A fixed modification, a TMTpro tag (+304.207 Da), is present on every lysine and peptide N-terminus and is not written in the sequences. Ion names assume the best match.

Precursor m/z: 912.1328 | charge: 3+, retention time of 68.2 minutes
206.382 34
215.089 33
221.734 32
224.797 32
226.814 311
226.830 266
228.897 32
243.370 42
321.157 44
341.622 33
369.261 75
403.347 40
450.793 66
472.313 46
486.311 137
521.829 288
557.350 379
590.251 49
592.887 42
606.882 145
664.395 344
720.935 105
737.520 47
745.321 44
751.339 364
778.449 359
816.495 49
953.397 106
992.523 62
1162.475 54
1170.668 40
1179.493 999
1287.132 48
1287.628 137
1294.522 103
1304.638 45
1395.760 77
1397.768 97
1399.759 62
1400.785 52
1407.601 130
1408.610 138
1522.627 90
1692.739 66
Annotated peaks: y5 at 751.339; y7 at 953.397; y9 at 1179.493; y9²⁺ at 590.251; y10 at 1294.522; y11 at 1407.601; y12 at 1522.627; y14 at 1692.739; b1 at 737.520; b1²⁺ at 369.261; b2²⁺ at 450.793; b3²⁺ at 486.311; b4²⁺ at 521.829; b5²⁺ at 557.350; b6²⁺ at 606.882; b7²⁺ at 664.395; b8²⁺ at 720.935; b9²⁺ at 778.449; b13²⁺ at 992.523; y2-NH3 at 321.157; y9-NH3 at 1162.475; y11 M+1 at 1408.610
Top hit: KYAAAVDLDPESDSYYYR (0.99)
PTMs: only the fixed ones; Molecular formula: C112[13C]14H186N24[15N]4O39; Precursor error: -0.6 ppm; Intensity explained: 72%; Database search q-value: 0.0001; From protein: Putative serine/threonine protein phosphatase (Bd2641, Q6MJX5)

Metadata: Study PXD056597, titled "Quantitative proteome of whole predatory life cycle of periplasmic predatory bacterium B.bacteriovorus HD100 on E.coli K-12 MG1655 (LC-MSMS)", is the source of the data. Organism: Bdellovibrio bacteriovorus HD100. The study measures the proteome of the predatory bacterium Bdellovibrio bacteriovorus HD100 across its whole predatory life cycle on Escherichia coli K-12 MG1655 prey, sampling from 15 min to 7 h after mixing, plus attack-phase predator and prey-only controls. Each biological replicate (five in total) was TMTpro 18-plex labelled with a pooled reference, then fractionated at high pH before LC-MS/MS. Sample conditions: strain: HD100 and K-12 MG1655; material: cell pellet; genotype: wild type; medium: Ca/HEPES buffer. The digest was prepared with trypsin. Measured on Orbitrap Fusion Lumos.